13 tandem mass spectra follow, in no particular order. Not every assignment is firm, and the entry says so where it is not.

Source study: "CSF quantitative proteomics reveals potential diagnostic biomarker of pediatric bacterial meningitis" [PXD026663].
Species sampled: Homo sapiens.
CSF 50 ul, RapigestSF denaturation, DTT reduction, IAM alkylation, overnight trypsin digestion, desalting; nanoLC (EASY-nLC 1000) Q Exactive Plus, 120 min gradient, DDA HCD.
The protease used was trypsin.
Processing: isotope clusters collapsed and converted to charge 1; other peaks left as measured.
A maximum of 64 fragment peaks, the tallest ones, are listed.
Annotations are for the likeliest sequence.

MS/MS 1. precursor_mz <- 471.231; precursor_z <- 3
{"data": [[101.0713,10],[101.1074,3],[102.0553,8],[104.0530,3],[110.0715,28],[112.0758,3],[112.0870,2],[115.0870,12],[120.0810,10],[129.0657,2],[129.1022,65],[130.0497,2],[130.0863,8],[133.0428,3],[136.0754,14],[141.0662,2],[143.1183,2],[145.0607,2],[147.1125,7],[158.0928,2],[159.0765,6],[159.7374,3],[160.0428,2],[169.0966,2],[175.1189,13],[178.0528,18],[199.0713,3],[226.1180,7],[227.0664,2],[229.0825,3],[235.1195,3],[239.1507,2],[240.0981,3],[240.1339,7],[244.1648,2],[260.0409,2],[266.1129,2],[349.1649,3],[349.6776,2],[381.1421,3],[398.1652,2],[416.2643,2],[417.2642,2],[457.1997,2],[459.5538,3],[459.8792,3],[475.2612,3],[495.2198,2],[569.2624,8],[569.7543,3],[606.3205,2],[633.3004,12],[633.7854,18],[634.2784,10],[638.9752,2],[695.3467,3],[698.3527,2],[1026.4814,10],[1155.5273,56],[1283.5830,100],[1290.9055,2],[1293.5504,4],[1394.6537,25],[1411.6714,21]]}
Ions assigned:
| m/z | ion |
|---|---|
| 175.1189 | y(1) +R |
| 475.2612 | y(4) +QAT |
| 349.1649 | y(6)(2+) +AE[+21.9819] |
| 457.1997 | y(8)(2+) +SE |
| 1026.4814 | y(9) +L |
| 1155.5273 | y(10) +E |
| 1283.5830 | y(11) +Q |
| 158.0928 | y(1)-17 |
| 569.2624 | y(10)-18(2+) |
| 569.7543 | y(10)-17(2+) |
| 633.7854 | y(11)-17(2+) |
| 239.1507 | b(2)-18 |
| 240.1339 | b(2)-17 |
| 120.0810 | b(2)-18(2+) |
| 101.1074 | a(1) |
| 1411.6714 | prec |
| 101.0713 | imm(Q) |
| 102.0553 | imm(E) |
| 112.0870 | imm(R-17) |
Best hit: KQELSEAEQATR with a sodium ion in place of a proton (+21.982 Da) (unlocalised)
Confidence: 90%
Protein's organism: Homo sapiens

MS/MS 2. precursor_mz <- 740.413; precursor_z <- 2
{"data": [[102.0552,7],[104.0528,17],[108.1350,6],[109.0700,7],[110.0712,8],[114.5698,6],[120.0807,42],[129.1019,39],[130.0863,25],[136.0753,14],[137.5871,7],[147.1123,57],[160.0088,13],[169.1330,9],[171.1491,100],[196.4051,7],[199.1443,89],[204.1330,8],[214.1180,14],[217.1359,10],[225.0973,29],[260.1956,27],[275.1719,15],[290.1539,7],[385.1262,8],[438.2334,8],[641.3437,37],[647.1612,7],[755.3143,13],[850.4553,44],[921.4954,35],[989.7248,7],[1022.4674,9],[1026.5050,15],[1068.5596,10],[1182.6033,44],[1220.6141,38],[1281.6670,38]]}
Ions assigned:
| m/z | ion |
|---|---|
| 147.1123 | y(1) +K |
| 260.1956 | y(2) +I |
| 850.4553 | y(7) |
| 921.4954 | y(8) +A |
| 1068.5596 | y(9) +F |
| 1182.6033 | y(10) +N |
| 1281.6670 | y(11) +V |
| 641.3437 | y(11)(2+) |
| 199.1443 | b(2) +VV |
| 1220.6141 | b(11) |
| 129.1019 | y(1)-18 |
| 130.0863 | y(1)-17 |
| 171.1491 | a(2) |
| 214.1180 | internal-VN |
| 120.0807 | imm(F) |
Best hit: VVVNFAPTIQEIK with a sodium ion in place of a proton (+21.982 Da) (unlocalised)
Confidence: 90%
Protein's organism: Homo sapiens

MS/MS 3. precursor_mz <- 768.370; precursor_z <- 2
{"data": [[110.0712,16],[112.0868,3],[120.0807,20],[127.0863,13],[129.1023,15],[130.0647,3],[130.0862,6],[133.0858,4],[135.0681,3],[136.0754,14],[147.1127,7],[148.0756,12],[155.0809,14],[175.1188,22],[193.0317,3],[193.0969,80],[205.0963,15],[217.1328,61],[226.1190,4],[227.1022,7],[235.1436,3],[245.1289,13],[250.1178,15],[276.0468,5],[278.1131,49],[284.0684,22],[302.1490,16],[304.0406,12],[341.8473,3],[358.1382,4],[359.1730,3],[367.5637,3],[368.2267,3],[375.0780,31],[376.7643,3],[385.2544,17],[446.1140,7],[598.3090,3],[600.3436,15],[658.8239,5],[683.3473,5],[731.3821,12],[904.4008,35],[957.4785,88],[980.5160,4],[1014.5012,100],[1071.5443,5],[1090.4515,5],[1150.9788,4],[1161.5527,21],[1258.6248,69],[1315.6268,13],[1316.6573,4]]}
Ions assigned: -
Best hit: not identified

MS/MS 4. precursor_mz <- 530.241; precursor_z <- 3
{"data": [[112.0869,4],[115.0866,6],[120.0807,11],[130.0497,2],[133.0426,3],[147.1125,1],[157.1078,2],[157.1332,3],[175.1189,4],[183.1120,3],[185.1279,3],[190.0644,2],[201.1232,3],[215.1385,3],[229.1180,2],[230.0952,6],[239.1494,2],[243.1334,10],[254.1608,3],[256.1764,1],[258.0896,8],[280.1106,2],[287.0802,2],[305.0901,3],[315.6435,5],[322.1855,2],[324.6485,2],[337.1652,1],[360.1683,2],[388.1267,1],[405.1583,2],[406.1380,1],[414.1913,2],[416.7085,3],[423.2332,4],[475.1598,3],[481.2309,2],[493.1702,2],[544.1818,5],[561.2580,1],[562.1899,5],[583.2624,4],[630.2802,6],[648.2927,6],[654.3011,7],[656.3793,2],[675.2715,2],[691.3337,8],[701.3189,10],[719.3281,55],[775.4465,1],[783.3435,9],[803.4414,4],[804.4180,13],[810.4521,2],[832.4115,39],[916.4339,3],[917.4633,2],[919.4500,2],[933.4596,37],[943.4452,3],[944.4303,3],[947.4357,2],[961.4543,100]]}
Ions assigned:
| m/z | ion |
|---|---|
| 175.1189 | y(1) +R |
| 322.1855 | y(2) +F |
| 423.2332 | y(3) +T |
| 583.2624 | y(4) +C[+57.0215] |
| 654.3011 | y(5) +A |
| 783.3435 | y(6) +E |
| 305.0901 | b(2) +[+57.0215]-C[+57.0215]S |
| 406.1380 | b(3) +T |
| 493.1702 | b(4) +S |
| 157.1078 | y(1)-18 |
| 287.0802 | b(2)-18 |
| 388.1267 | b(3)-18 |
| 475.1598 | b(4)-18 |
| 562.1899 | b(5)-18 |
| 675.2715 | b(6)-18 |
| 190.0644 | a(1) |
| 112.0869 | imm(R-17) |
| 120.0807 | imm(F) |
| 133.0426 | imm(C(cam)) |
Best hit: [+57.0215]-C[+57.0215]STSSLLEAC[+57.0215]TFR
Confidence: 40%
Competing matches: other, probability 60%

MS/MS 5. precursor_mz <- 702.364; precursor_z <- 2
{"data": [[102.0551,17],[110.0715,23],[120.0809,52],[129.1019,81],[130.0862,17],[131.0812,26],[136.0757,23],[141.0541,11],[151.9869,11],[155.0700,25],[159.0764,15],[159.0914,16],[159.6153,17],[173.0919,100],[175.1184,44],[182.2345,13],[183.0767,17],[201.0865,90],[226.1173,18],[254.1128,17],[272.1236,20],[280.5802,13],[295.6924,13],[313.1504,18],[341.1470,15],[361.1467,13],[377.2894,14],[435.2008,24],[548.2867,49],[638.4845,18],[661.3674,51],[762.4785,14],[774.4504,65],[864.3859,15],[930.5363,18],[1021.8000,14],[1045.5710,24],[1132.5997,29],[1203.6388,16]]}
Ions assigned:
| m/z | ion |
|---|---|
| 175.1184 | y(1) +R |
| 435.2008 | y(3) +ME |
| 548.2867 | y(4) +L |
| 661.3674 | y(5) +L |
| 774.4504 | y(6) +L |
| 930.5363 | y(8) +GV |
| 1045.5710 | y(9) +N[+0.9840] |
| 1132.5997 | y(10) +S |
| 1203.6388 | y(11) +A |
| 201.0865 | b(2) +EA |
| 272.1236 | b(3) +A |
| 183.0767 | b(2)-18 |
| 254.1128 | b(3)-18 |
| 341.1470 | b(4)-18 |
| 102.0551 | a(1) |
| 173.0919 | a(2) |
| 131.0812 | internal-AS-28 |
| 159.0764 | internal-AS |
Best hit: EAASN[+0.9840]GVLLLMER
Confidence: 99%
Calculated mass: 1402.7126 Da
Protein's organism: Homo sapiens

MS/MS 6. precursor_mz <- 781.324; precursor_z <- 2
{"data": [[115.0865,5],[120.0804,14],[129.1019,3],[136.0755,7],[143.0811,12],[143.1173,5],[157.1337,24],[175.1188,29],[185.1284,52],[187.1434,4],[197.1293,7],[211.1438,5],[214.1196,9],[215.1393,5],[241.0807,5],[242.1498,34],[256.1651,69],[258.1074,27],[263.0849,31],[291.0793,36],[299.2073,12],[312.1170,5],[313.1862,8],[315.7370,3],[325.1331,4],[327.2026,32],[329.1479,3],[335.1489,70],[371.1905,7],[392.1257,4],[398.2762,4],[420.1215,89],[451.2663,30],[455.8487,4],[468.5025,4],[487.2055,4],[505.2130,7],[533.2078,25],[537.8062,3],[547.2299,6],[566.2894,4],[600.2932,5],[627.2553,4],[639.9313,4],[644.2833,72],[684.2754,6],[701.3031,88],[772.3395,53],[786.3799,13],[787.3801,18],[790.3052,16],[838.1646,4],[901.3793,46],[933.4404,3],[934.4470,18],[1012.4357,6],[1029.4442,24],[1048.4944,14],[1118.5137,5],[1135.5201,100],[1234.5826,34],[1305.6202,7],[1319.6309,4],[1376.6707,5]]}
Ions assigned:
| m/z | ion |
|---|---|
| 175.1188 | y(1) +R |
| 335.1489 | y(2) +C[+57.0215] |
| 547.2299 | y(4) +PD |
| 644.2833 | y(5) +P |
| 701.3031 | y(6) +G |
| 772.3395 | y(7) +A |
| 901.3793 | y(8) +E |
| 1029.4442 | y(9) +Q |
| 291.0793 | b(2) +C[+39.9949]F |
| 420.1215 | b(3) +E |
| 533.2078 | b(4) +L |
| 790.3052 | b(6) +QE |
| 627.2553 | y(5)-17 |
| 684.2754 | y(6)-17 |
| 263.0849 | a(2) |
| 392.1257 | a(3) |
| 505.2130 | a(4) |
| 242.1498 | internal-LQ |
| 258.1074 | internal-QE |
| 329.1479 | internal-QEA |
| 371.1905 | internal-ELQ |
| 120.0804 | imm(F) |
Best hit: C[+39.9949]FELQEAGPPDC[+57.0215]R
Confidence: 75%
Competing matches: other, probability 25%

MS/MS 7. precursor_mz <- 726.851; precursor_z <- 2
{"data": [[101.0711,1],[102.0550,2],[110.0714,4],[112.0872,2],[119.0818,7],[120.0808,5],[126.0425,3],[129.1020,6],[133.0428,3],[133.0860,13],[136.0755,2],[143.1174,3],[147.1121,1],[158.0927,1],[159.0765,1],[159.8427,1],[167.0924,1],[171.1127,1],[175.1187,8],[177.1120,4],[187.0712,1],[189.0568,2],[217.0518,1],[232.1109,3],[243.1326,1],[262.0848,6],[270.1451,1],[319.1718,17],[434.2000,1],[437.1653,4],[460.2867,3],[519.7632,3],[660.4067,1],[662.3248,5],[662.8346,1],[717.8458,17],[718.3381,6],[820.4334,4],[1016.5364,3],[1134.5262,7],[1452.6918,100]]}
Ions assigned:
| m/z | ion |
|---|---|
| 175.1187 | y(1) +R |
| 319.1718 | y(3) +SG |
| 434.2000 | y(4) +D |
| 1016.5364 | y(9) |
| 662.3248 | y(12)(2+) +GLD[+21.9819] |
| 187.0712 | b(2) +EG |
| 437.1653 | b(4) +LD[+21.9819] |
| 1134.5262 | b(10) |
| 158.0927 | y(1)-17 |
| 102.0550 | a(1) |
| 159.0765 | a(2) |
| 717.8458 | prec-18(2+) |
| 718.3381 | prec-17(2+) |
| 1452.6918 | prec |
| 101.0711 | imm(Q) |
| 112.0872 | imm(R-17) |
Best hit: EGLDLQVLEDSGR with a sodium ion in place of a proton (+21.982 Da) (unlocalised)
Confidence: 90%
Protein's organism: Homo sapiens

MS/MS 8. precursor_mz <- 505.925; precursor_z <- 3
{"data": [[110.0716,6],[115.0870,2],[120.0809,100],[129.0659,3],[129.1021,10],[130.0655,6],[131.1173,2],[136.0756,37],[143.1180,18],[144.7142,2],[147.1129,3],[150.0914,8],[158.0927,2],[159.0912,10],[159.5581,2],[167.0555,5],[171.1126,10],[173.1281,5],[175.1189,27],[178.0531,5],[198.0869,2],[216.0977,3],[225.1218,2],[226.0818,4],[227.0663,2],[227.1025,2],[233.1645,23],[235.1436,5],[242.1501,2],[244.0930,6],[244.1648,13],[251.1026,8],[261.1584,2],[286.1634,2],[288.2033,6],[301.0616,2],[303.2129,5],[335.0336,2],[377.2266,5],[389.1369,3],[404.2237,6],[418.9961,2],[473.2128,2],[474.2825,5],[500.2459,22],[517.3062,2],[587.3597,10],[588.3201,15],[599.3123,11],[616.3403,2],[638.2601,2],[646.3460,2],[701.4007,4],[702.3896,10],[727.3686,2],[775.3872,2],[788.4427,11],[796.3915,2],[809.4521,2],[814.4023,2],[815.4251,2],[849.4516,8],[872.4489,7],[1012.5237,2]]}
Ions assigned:
| m/z | ion |
|---|---|
| 175.1189 | y(1) +R |
| 404.2237 | y(4) +ASA |
| 517.3062 | y(5) +L |
| 646.3460 | y(6) +E |
| 775.3872 | y(7) +E |
| 872.4489 | y(8) +P |
| 171.1126 | b(2) +AV |
| 242.1501 | b(3) +A |
| 158.0927 | y(1)-17 |
| 143.1180 | a(2) |
| 159.0912 | imm(W) |
Best hit: AVASQWPEELASAR at M+1
Confidence: 90%
Calculated mass: 1513.7525 Da
Protein's organism: Homo sapiens
Apparently also in the isolation window: FLQDYFDGNLKR (3+, m/z 505.92): b(2) 261.1584, y(2) 303.2129, y(5) 587.3597, y(6) 702.3896, y(7) 849.4516, y(8) 1012.5237

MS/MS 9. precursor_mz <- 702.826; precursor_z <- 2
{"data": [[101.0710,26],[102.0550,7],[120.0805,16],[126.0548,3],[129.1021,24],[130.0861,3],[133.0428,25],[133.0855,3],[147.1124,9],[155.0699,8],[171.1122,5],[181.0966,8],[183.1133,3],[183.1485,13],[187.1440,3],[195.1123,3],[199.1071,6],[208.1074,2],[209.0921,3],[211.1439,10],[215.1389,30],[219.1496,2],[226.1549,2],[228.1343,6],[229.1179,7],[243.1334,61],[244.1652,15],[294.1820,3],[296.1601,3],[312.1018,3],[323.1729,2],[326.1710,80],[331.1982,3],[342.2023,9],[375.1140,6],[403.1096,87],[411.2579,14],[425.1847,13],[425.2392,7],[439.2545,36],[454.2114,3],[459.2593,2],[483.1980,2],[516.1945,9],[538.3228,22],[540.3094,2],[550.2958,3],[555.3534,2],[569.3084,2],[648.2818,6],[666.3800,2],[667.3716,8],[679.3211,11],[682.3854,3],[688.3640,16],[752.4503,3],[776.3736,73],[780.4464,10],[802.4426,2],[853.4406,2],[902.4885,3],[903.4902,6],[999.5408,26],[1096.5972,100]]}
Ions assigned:
| m/z | ion |
|---|---|
| 147.1124 | y(1) +K |
| 294.1820 | y(2) +F |
| 454.2114 | y(3) +C[+57.0215] |
| 679.3211 | y(5) +PQ |
| 776.3736 | y(6) +P |
| 403.1096 | b(3) +C[+39.9949]VC[+57.0215] |
| 516.1945 | b(4) +L |
| 129.1021 | y(1)-18 |
| 130.0861 | y(1)-17 |
| 375.1140 | a(3) |
| 323.1729 | internal-PPQ |
| 483.1980 | internal-PPQC[+57.0215] |
| 101.0710 | imm(Q) |
| 120.0805 | imm(F) |
| 133.0428 | imm(C(cam)) |
Best hit: C[+39.9949]VC[+57.0215]LLPPQC[+57.0215]FK
Confidence: 75%
Competing matches: other, probability 25%

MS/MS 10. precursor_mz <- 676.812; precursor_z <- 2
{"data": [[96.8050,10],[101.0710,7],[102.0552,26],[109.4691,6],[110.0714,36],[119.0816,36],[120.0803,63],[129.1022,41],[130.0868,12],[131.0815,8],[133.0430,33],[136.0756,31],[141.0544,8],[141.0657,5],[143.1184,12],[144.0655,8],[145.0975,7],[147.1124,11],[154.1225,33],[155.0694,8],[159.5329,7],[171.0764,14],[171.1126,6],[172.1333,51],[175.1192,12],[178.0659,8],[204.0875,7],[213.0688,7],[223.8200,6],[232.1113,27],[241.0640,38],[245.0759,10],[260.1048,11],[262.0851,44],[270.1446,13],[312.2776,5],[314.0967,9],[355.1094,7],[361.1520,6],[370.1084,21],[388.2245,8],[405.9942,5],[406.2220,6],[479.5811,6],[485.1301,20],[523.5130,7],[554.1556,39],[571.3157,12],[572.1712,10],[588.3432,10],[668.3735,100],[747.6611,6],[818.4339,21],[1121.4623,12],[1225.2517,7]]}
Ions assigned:
| m/z | ion |
|---|---|
| 147.1124 | y(1) +K |
| 571.3157 | y(5) |
| 668.3735 | y(6) +P |
| 241.0640 | b(2) +C[+39.9949]P |
| 370.1084 | b(3) +E |
| 485.1301 | b(4) +D |
| 572.1712 | b(5) +S |
| 129.1022 | y(1)-18 |
| 130.0868 | y(1)-17 |
| 554.1556 | b(5)-18 |
| 213.0688 | a(2) |
| 102.0552 | imm(E) |
Best hit: C[+39.9949]PEDSLPPVNNK
Confidence: 75%
Competing matches: other, probability 25%

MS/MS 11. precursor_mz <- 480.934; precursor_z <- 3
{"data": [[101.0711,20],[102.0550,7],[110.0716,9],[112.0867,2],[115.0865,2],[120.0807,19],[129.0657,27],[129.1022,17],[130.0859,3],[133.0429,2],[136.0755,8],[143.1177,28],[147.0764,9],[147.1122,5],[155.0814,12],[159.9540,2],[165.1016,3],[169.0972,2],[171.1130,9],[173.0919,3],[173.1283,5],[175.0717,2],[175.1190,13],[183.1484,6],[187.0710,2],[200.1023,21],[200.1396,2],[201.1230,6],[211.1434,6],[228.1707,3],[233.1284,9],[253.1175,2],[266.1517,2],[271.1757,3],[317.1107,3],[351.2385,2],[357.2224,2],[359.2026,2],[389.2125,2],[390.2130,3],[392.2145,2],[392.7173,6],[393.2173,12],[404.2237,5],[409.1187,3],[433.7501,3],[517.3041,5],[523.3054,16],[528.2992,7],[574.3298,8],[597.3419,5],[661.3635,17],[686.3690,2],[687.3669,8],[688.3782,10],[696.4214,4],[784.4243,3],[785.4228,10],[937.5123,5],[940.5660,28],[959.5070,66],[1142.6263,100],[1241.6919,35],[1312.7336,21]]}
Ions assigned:
| m/z | ion |
|---|---|
| 175.1190 | y(1) +R |
| 359.2026 | y(3) +PS |
| 357.2224 | y(6)(2+) +VVR |
| 940.5660 | y(8) +NI |
| 528.2992 | y(9)(2+) +N[+0.9840] |
| 1142.6263 | y(10) +S |
| 1241.6919 | y(11) +V |
| 1312.7336 | y(12) +A |
| 129.0657 | b(2) +GA |
| 200.1023 | b(3) +A |
| 597.3419 | y(5)-17 |
| 101.0711 | a(2) |
| 143.1177 | internal-AV-28 |
| 171.1130 | internal-AV |
| 317.1107 | internal-SN[+0.9840]N |
| 112.0867 | imm(R-17) |
Best hit: GAAVSN[+0.9840]NIVVRPSR
Confidence: 90%
Competing matches: GAAVSNN[+0.9840]IVVRPSR, probability 5%
Too few site-determining ions to place the modification firmly.
Calculated mass: 1439.7845 Da
Protein's organism: Homo sapiens

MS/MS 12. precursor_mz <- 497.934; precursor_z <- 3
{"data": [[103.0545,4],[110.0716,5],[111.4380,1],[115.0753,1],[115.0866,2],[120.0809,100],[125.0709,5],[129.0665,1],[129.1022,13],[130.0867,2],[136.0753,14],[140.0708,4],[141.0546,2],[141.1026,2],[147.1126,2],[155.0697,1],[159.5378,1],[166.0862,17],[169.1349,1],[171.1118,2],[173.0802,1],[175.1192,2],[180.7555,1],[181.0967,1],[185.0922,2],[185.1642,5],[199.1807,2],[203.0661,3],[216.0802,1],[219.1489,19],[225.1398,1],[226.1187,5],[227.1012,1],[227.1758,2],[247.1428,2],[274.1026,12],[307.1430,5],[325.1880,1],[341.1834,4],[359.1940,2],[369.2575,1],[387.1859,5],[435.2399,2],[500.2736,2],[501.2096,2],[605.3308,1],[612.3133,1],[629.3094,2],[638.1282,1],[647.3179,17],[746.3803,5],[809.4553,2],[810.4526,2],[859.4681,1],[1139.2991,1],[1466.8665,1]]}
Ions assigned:
| m/z | ion |
|---|---|
| 147.1126 | y(1) +K |
| 307.1430 | y(2) +C[+57.0215] |
| 435.2399 | y(3) +K |
| 647.3179 | y(5) +PD |
| 746.3803 | y(6) +V |
| 859.4681 | y(7) +L |
| 247.1428 | b(2) +FV |
| 129.1022 | y(1)-18 |
| 130.0867 | y(1)-17 |
| 629.3094 | y(5)-18 |
| 219.1489 | a(2) |
| 199.1807 | internal-LL-28 |
| 203.0661 | internal-SD |
| 227.1758 | internal-LL |
| 274.1026 | internal-SDA |
| 341.1834 | internal-PDK |
| 387.1859 | internal-SDAL |
| 501.2096 | internal-PDKC[+57.0215] |
| 120.0809 | imm(F) |
Best hit: FVSDALLVPDKC[+57.0215]K
Confidence: 99%
Calculated mass: 1490.7803 Da
Protein's organism: Homo sapiens

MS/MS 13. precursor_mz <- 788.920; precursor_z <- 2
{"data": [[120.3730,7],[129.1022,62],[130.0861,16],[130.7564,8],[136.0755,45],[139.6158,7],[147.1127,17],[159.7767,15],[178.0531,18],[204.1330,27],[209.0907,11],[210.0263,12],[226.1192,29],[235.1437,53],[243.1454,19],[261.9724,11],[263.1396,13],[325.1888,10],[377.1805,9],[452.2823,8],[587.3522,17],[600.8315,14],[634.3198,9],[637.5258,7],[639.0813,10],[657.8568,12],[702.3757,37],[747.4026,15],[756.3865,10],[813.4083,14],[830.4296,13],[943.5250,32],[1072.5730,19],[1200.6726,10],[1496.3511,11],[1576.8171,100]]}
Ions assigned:
| m/z | ion |
|---|---|
| 147.1127 | y(1) +K |
| 587.3522 | y(6) |
| 702.3757 | y(7) +N[+0.9840] |
| 830.4296 | y(8) +Q |
| 943.5250 | y(9) +I |
| 1072.5730 | y(10) +E |
| 1200.6726 | y(11) +K |
| 600.8315 | y(11)(2+) |
| 657.8568 | y(12)(2+) +N |
| 263.1396 | b(2) +YV |
| 377.1805 | b(3) +N |
| 634.3198 | b(5) +KE |
| 747.4026 | b(6) +I |
| 129.1022 | y(1)-18 |
| 130.0861 | y(1)-17 |
| 813.4083 | y(8)-17 |
| 235.1437 | a(2) |
| 243.1454 | internal-NK |
| 136.0755 | imm(Y) |
Best hit: YVNKEIQN[+0.9840]AVNGVK
Confidence: 85%
Competing matches: YVNKEIQNAVN[+0.9840]GVK, probability 15%
Too few site-determining ions to place the modification firmly.
Calculated mass: 1575.8257 Da
Protein's organism: Homo sapiens